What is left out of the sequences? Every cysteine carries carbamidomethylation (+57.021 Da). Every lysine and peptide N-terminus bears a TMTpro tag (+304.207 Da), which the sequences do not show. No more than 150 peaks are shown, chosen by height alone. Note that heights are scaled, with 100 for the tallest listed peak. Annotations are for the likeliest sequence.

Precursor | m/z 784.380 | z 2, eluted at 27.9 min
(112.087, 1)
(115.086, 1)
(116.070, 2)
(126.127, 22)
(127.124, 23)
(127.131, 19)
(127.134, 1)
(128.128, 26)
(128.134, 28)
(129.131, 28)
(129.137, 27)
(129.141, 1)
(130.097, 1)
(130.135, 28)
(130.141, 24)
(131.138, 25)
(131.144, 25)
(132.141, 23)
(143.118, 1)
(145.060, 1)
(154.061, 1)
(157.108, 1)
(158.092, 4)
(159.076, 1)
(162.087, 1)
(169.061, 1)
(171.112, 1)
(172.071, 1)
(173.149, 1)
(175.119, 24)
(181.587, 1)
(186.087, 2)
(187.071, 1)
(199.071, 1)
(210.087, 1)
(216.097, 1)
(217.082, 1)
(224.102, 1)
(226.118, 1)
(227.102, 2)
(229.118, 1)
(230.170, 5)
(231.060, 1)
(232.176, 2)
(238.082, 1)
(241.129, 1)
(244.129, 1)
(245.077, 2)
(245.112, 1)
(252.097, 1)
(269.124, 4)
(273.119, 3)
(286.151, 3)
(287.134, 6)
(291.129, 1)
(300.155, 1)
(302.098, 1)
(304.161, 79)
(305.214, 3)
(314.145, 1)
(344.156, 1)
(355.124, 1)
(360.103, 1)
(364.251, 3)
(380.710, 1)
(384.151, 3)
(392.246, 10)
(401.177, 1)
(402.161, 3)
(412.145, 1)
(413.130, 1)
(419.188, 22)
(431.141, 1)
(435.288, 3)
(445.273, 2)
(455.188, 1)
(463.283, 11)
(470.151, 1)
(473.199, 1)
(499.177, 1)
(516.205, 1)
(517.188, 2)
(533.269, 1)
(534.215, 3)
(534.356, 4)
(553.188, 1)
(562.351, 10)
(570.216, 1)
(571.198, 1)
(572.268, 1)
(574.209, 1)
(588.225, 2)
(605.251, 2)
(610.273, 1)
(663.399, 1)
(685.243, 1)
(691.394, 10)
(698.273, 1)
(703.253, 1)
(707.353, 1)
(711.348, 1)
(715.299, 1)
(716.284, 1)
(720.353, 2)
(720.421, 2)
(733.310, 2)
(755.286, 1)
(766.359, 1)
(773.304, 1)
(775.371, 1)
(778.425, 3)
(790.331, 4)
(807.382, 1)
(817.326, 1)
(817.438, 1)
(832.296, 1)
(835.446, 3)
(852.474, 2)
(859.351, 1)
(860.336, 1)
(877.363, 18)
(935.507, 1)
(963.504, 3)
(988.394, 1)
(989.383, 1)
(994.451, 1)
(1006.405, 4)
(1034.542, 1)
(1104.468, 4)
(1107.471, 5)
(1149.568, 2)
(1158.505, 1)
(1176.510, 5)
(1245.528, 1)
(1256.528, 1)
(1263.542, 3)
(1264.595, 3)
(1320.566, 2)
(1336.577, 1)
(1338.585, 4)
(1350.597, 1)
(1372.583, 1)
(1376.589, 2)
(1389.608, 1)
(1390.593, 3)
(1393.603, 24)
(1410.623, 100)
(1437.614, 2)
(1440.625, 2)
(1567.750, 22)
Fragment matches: 175.119 [y1], 304.161 [y2], 419.188 [y3], 534.215 [y4], 605.251 [y5], 733.310 [y6], 790.331 [y7], 877.363 [y8], 1006.405 [y9], 1176.510 [y11], 392.246 [b1], 463.283 [b2], 562.351 [b3], 691.394 [b4], 778.425 [b5], 835.446 [b6], 963.504 [b7], 1034.542 [b8], 1149.568 [b9], 1264.595 [b10], 157.108 [y1-H2O], 158.092 [y1-NH3], 286.151 [y2-H2O], 287.134 [y2-NH3], 401.177 [y3-H2O], 402.161 [y3-NH3], 516.205 [y4-H2O], 517.188 [y4-NH3], 588.225 [y5-NH3], 715.299 [y6-H2O], 716.284 [y6-NH3], 773.304 [y7-NH3], 859.351 [y8-H2O], 860.336 [y8-NH3], 988.394 [y9-H2O], 989.383 [y9-NH3], 1158.505 [y11-H2O], 445.273 [b2-H2O], 817.438 [b6-H2O], 364.251 [a1], 435.288 [a2], 534.356 [a3], 663.399 [a4], 935.507 [a7], 775.371 [precursor-H2O²⁺], 1567.750 [precursor], 143.118 [internal AV-CO], 145.060 [internal SG], 159.076 [internal AD-CO], 171.112 [internal AV], 186.087 [internal GQ], 187.071 [internal AD], 199.071 [internal ES-H2O], 217.082 [internal ES], 229.118 [internal VE], 231.060 [internal DD], 245.077 [internal DE], 273.119 [internal SGQ], 300.155 [internal AVE], 302.098 [internal ADD], 344.156 [internal SGQA], 360.103 [internal DDE], 431.141 [internal ADDE], 112.087 [R-NH3 immonium], 305.214 [tag ion], 126.127 [reporter ion], 127.124 [reporter ion], 127.131 [reporter ion], 127.134 [reporter ion], 128.128 [reporter ion], 128.134 [reporter ion], 129.131 [reporter ion], 129.137 [reporter ion], 129.141 [reporter ion], 130.135 [reporter ion], 130.141 [reporter ion], 131.138 [reporter ion], 131.144 [reporter ion], 132.141 [reporter ion]
Top candidate: SAVESGQADDER
Confidence in the match: almost certain
Modified residues: only the fixed ones; Calculated mass: 1566.7446 Da; Matched intensity: 74%; Stretches of unproven order: none

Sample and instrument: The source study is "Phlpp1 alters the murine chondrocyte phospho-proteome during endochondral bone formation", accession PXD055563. The sample was taken from Mus musculus. Proteolytic enzyme: trypsin. Measurements were performed with Orbitrap Fusion Lumos as the instrument.